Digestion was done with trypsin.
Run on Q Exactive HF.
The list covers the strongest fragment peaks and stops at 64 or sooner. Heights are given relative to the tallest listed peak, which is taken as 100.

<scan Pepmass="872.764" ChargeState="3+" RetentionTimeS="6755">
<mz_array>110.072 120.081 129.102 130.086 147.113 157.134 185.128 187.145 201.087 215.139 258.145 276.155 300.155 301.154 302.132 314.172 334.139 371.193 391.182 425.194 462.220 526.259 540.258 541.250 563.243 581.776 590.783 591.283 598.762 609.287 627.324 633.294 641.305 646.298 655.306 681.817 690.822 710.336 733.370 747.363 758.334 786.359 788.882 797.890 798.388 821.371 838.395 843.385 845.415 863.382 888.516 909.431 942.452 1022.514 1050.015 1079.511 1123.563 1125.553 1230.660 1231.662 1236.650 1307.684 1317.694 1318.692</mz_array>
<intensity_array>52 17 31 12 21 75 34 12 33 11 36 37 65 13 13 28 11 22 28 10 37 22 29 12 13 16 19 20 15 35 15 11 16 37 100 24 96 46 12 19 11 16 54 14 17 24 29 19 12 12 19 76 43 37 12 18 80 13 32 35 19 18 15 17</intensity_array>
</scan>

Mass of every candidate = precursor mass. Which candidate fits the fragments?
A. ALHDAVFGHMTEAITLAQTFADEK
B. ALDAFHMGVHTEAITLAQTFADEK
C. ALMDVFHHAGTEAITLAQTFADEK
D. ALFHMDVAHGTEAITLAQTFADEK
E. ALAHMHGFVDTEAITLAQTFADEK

Pick B, ALDAFHMGVHTEAITLAQTFADEK. How many b and y ions match? 20 for A, 26 for B, 20 for C, 20 for D and 20 for E.

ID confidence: 0.99
Annotated peaks:
110.072  imm(H)
120.081  imm(F)
129.102  y(1)-18
130.086  y(1)-17
147.113  y(1)
157.134  a(2)
185.128  b(2)
187.145  int IT-28
201.087  int EA
215.139  int IT
258.145  y(2)-18
276.155  y(2)
300.155  b(3)
302.132  int TEA
314.172  int EAI
334.139  int DAF
371.193  b(4)
391.182  y(3)
425.194  int HMGV
462.220  y(4)
540.258  b(10)(2+)
581.776  b(11)-18(2+)
590.783  b(11)(2+)
591.283  y(5)-18
609.287  y(5)
646.298  b(12)-18(2+)
655.306  b(12)(2+)
681.817  b(13)-18(2+)
690.822  b(13)(2+)
710.336  y(6)
747.363  b(14)(2+)
786.359  b(7)
788.882  b(15)-18(2+)
797.890  b(15)(2+)
798.388  b(15)(2+)+i
821.371  y(7)-17
838.395  y(7)
843.385  b(8)
909.431  y(8)
942.452  b(9)
1022.514  y(9)
1050.015  y(19)(2+)
1079.511  b(10)
1123.563  y(10)
1236.650  y(11)
1307.684  y(12)